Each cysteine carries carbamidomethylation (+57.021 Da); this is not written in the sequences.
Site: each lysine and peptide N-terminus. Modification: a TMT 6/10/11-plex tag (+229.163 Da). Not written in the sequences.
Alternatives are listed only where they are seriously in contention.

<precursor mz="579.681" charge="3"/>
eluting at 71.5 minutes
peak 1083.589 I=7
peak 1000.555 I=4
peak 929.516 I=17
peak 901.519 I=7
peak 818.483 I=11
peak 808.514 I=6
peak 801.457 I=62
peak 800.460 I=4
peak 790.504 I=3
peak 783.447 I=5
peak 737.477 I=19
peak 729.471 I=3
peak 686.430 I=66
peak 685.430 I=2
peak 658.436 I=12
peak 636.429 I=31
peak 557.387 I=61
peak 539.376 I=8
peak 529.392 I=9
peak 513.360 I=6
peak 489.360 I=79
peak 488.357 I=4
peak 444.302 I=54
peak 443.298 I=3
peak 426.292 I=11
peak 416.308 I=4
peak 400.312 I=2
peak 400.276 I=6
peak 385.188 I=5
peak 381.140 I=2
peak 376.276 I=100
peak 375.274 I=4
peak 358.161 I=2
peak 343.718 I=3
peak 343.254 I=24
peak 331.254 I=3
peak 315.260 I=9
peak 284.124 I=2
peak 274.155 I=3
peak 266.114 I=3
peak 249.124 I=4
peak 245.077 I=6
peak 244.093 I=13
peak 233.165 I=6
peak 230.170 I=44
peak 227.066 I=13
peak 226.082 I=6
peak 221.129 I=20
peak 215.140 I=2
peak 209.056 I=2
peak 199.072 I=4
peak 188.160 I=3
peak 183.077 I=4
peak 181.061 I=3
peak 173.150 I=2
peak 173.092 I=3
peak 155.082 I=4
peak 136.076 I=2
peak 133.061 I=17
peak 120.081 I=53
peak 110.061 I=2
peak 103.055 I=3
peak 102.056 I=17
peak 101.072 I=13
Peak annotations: y1 at 376.276, y2 at 489.360, y3 at 636.429, y4 at 737.477, y5 at 808.514, b1 at 343.254, b2 at 444.302, b3 at 557.387, b4 at 686.430, b5 at 801.457, b6 at 929.516, b7 at 1000.555, y5-H2O at 790.504, b2-H2O at 426.292, b3-H2O at 539.376, b5-H2O at 783.447, b8-H2O at 1083.589, a1 at 315.260, a2 at 416.308, a3 at 529.392, a4 at 658.436, a6 at 901.519, int AT-H2O at 155.082, int AT at 173.092, int TL at 215.140, int TF-CO at 221.129, int ED-H2O at 227.066, int DQ at 244.093, int ED at 245.077, int TF at 249.124, int LED at 358.161, immonium Q at 101.072, immonium E at 102.056, immonium F at 120.081, intact tag at 230.170
Proposed sequence: LTLEDQATFIK
Confidence in the match: 0.99
Modified residues: only the fixed ones
Molecular formula: C74[13C]8H135N15[15N]2O23
Cleavages seen: 10 of 10
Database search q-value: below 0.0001
Protein match: Dystroglycan 1 (Dag1, Q62165)
Protein positions: 781-791
Taxon: Mus musculus
Observed mass: 1736.021 Da

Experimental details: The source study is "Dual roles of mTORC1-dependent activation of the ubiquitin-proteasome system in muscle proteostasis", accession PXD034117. Material from Mus musculus was analysed. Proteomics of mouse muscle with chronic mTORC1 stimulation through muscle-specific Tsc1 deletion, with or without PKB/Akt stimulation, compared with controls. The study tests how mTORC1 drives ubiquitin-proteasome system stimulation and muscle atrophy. Proteolysis was carried out with trypsin. MS/MS acquired on Q Exactive HF.